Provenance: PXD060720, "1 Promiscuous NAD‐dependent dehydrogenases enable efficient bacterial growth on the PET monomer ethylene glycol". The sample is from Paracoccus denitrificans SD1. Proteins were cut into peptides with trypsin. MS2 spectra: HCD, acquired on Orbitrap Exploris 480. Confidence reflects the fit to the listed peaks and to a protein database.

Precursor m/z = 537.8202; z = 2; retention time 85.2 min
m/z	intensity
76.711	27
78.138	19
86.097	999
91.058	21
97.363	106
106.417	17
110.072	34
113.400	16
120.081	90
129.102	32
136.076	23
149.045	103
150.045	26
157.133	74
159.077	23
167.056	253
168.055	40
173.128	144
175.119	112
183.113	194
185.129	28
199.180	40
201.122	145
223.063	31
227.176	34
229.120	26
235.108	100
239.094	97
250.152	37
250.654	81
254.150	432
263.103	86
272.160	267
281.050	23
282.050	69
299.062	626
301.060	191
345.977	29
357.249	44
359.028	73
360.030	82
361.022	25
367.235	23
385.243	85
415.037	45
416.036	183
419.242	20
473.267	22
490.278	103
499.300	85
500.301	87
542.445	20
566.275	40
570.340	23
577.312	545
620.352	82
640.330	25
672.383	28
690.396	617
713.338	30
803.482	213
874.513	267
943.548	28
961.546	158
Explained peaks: 175.119 y1 | 419.242 y3 | 490.278 y4 | 577.312 y5 | 690.396 y6 | 803.482 y7 | 874.513 y8 | 961.546 y9 | 201.122 b2 | 272.160 b3 | 385.243 b4 | 672.383 y6-H2O | 943.548 y9-H2O | 183.113 b2-H2O | 254.150 b3-H2O | 367.235 b4-H2O | 173.128 a2 | 357.249 a4 | 157.133 internal AL-CO | 159.077 internal SA | 185.129 internal AL | 199.180 internal LL-CO | 227.176 internal LL | 86.097 immonium L/I
Shortlist:
- LSALLSAMLR | very high, 99%
Modifications: none | Elemental formula: C47H87N13O13S | Calculated mass: 1073.6267 Da | Backbone bonds with an ion: 8 of 9 | Protein's organism: Paracoccus denitrificans | Residues whose order the peaks leave open: M8-L9